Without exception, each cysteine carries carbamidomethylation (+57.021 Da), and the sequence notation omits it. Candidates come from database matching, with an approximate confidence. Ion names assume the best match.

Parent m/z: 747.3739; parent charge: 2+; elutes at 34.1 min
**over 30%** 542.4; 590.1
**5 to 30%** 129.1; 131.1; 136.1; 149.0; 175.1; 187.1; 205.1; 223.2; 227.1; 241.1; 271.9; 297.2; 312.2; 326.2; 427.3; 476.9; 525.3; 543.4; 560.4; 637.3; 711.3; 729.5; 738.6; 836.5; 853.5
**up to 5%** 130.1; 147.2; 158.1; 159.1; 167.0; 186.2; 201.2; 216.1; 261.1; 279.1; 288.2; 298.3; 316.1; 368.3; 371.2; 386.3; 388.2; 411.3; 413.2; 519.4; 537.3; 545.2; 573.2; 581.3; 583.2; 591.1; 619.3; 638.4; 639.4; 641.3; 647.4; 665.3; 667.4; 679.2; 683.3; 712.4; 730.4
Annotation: 175.1 -> y1+, 201.2 -> b2+, 288.2 -> a3+, 316.1 -> b3+, 413.2 -> b4+, 427.3 -> y3-H2O+ or y7++, 476.9 -> y8++, 542.4 -> y4+, 543.4 -> y4+ iso1, 590.1 -> y10++, 639.4 -> y5-H2O+, 641.3 -> b6+, 836.5 -> y7-NH3+, 853.5 -> y7+
Matches:
* (ac)-SADPEVPVDPNRR 98%
Mods: acetylation on the N-terminus | Molecular formula: C62H100N20O23 | Bond coverage: 7 of 12 | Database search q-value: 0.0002 | From protein: Uncharacterized protein (Tb04.3I12.380, Q583E8) | Location: 2-14 | Organism: Trypanosoma brucei | Measured neutral mass: 1492.733 Da | Residues the ladder does not order: S1-A2, P7-D9, P10-R12

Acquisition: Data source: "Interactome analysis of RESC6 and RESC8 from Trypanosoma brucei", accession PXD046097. Source organism: Trypanosoma brucei. Experimental condition: strain: procyclic form 29-13; material: mitochondrial extract; extract: streptavidin pulldown of biotinylated proteins; genotype: RESC8-TurboID, RESC14 RNAi. Digested with trypsin. Acquired on Orbitrap Fusion Lumos with HCD. Expect fragment mass errors of up to 0.5 m/z.